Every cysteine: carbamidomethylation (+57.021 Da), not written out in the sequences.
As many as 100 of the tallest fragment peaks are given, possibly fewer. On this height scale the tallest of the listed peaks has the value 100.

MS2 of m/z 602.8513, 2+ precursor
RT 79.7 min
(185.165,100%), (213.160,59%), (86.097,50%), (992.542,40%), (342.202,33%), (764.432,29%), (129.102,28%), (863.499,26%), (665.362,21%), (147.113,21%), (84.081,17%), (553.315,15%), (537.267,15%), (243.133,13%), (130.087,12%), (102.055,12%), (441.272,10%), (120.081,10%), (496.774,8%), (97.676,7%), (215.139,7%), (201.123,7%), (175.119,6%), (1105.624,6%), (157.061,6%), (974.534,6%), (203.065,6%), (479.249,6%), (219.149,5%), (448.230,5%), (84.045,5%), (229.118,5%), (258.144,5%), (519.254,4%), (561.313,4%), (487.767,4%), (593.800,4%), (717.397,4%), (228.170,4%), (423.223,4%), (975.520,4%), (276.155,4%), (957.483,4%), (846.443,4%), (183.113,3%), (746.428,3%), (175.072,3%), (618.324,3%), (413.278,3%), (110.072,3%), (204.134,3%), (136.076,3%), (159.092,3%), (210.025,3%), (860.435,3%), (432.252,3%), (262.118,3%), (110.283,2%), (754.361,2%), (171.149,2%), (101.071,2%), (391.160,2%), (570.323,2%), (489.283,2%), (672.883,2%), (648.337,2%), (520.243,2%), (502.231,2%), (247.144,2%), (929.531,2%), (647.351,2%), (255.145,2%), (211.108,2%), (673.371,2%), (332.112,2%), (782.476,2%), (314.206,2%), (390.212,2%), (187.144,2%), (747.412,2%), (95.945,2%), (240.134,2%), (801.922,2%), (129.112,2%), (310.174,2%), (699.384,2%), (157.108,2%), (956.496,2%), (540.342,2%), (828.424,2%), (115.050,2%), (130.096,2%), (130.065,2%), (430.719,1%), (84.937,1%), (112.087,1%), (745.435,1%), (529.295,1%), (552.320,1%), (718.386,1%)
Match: VLEVVKNFEK
Confidence in the match: 0.99
Calculated monoisotopic mass: 1203.6863 Da
Error: +1.4 ppm
Cleavages seen: 9 of 9
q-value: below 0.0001
Fragment matches:
ion	m/z
y1+	147.11
y2+	276.16
y3+	423.22
y4+	537.27
y5+	665.36
y6+	764.43
y7+	863.50
y7++	432.25
y8+	992.54
y8++	496.77
y9+	1105.62
y9++	553.32
b2+	213.16
b3+	342.20
b4+	441.27
b5+	540.34
b7+	782.48
y1-H2O+	129.10
y1-NH3+	130.09
y2-H2O+	258.14
y4-H2O+	519.25
y4-NH3+	520.24
y5-H2O+	647.35
y5-NH3+	648.34
y8-H2O+	974.53
y8-NH3+	975.52
y8-H2O++	487.77
a2+	185.17
a3+	314.21
a4+	413.28
int(EV-CO)	201.12
int(EV-H2O)	211.11
int(LE-CO)	215.14
int(VK)	228.17
int(EV)	229.12
int(LE)	243.13
int(NF)	262.12
int(KNF)	390.21
int(NFE)	391.16
int(VKNF)	489.28
imm(E-H2O)	84.05
imm(K-NH3)	84.08
imm(L/I)	86.10
imm(E)	102.06
imm(F)	120.08

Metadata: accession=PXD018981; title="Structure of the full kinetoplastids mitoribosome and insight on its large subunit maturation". Organisms in this study: Leishmania tarentolae and Trypanosoma cruzi cruzi. Proteins were cut into peptides with trypsin. Data were collected with HCD fragmentation on Q Exactive.